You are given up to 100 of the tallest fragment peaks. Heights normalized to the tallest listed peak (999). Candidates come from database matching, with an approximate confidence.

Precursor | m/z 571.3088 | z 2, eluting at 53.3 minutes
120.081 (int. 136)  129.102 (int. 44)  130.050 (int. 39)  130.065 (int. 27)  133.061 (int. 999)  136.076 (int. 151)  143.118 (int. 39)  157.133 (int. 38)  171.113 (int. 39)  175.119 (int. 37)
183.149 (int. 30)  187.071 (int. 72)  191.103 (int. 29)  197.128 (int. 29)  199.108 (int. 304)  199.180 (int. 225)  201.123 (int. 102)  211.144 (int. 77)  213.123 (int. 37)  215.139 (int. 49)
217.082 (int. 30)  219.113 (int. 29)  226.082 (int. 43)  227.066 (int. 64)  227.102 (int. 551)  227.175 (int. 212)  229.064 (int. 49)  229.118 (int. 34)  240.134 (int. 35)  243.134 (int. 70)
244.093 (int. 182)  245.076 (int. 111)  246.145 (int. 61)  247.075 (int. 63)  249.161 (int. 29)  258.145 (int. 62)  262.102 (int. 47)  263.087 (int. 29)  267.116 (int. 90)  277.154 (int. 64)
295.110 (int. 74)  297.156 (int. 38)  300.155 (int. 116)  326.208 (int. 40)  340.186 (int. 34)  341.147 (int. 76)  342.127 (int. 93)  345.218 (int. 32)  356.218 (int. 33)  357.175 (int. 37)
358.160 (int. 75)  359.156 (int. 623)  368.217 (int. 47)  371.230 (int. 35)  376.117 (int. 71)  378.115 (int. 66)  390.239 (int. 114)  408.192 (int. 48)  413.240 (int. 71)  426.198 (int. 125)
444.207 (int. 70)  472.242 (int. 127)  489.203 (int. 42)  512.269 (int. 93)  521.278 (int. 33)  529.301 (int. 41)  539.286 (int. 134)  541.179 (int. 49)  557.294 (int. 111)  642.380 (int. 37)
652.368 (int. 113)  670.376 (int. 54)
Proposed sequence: SGLGELILPEN
Reliability: 99%
Competing matches: none in contention
Modifications: none
Elemental formula: C50H84N12O18
Precursor error: +0.3 ppm
Explained intensity: 71%
Species: Mus musculus
Cleavage: one end was not made by the enzyme
Assignments: y1 = 133.061; int GL-CO = 143.118; int GL = 171.113; int LP-CO = 183.149; int GE = 187.071; int PE-CO = 199.108; int LI-CO = 199.180; int LP = 211.144; int EL-CO = 215.139; int PE = 227.102; int LI = 227.175; b3-H2O = 240.134; int EL = 243.134; y2-H2O = 244.093; y2-NH3 = 245.076; b3 = 258.145; y2 = 262.102; b4-H2O = 297.156; int LGE = 300.155; int LPE = 340.186; y3-H2O = 341.147; y3-NH3 = 342.127; int ELI = 356.218; int GLGE = 357.175; y3 = 359.156; int LGEL = 413.240; b5-H2O = 426.198; b5 = 444.207; y4 = 472.242; a6 = 529.301; b6-H2O = 539.286; b6 = 557.294; a7 = 642.380; b7-H2O = 652.368; b7 = 670.376

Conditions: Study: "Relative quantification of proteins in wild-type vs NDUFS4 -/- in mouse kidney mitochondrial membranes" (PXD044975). Derived from Mus musculus. Sample conditions: material: kidney mitochondrial membranes; genotype: Ndufs4 knockout (-/-); health: Leigh syndrome model; time: age 4-5 weeks. The digest was prepared with trypsin. Acquisition: HCD on Q Exactive HF.